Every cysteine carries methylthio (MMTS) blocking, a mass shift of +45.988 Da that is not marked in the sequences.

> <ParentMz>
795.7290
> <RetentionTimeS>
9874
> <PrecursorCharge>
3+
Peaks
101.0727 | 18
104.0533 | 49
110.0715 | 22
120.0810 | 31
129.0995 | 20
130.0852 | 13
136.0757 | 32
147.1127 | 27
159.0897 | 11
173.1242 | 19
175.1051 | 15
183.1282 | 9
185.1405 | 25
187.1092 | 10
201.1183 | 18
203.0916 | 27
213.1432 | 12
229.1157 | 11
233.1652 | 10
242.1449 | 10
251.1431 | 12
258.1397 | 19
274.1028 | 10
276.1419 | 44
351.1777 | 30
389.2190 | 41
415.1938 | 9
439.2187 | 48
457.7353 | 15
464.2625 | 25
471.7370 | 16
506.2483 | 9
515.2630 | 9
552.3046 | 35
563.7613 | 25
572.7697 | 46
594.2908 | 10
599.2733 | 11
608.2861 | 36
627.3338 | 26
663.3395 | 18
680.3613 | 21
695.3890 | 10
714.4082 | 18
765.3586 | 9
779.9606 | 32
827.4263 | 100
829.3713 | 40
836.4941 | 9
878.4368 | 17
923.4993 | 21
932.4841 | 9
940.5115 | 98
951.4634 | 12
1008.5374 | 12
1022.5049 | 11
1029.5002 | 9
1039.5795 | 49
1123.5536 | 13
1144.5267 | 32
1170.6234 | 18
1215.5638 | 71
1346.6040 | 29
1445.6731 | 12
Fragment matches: 147.1127 [y1 +K] | 439.2187 [y3 +YE] | 552.3046 [y4 +L] | 680.3613 [y5 +Q] | 827.4263 [y6 +F] | 940.5115 [y7 +I] | 1039.5795 [y8 +V] | 1170.6234 [y9 +M] | 351.1777 [b3 +VNH] | 464.2625 [b4 +L] | 415.1938 [b7^2+ +YSD] | 471.7370 [b8^2+ +L] | 1029.5002 [b9 +S] | 1144.5267 [b10 +D] | 572.7697 [b10^2+] | 1215.5638 [b11 +A] | 608.2861 [b11^2+] | 1346.6040 [b12 +M] | 1445.6731 [b13 +V] | 130.0852 [y1-NH3] | 663.3395 [y5-NH3] | 506.2483 [b9-H2O^2+] | 563.7613 [b10-H2O^2+] | 274.1028 [int SDA] | 389.2190 [int IFQ] | 104.0533 [M immonium] | 110.0715 [H immonium] | 120.0810 [F immonium] | 136.0757 [Y immonium]
Candidate sequences:
#1 VNHLYSDLSDAMVIFQLYEK	99%
Formula: C109H165N25O33S | Calculated monoisotopic mass: 2384.1722 Da | Precursor mass error: -3.0 ppm | Backbone bonds with an ion: 14 of 19 | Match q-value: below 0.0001 | Organism: Gallus gallus | Precursor neutral mass: 2384.165 Da | Order not shown by the fragments: V1-H3, Y5-D7, Y18-E19

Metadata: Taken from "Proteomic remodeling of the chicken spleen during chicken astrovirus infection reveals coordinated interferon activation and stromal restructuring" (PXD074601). Taxon: Gallus gallus. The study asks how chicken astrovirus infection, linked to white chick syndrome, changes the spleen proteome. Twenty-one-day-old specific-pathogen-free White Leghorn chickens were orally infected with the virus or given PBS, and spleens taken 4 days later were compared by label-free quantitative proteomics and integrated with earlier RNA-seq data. Sample conditions: strain: specific-pathogen-free White Leghorn; material: spleen; time: 4 days post-infection. Proteins were proteolysed with trypsin. Instrument = Q Exactive.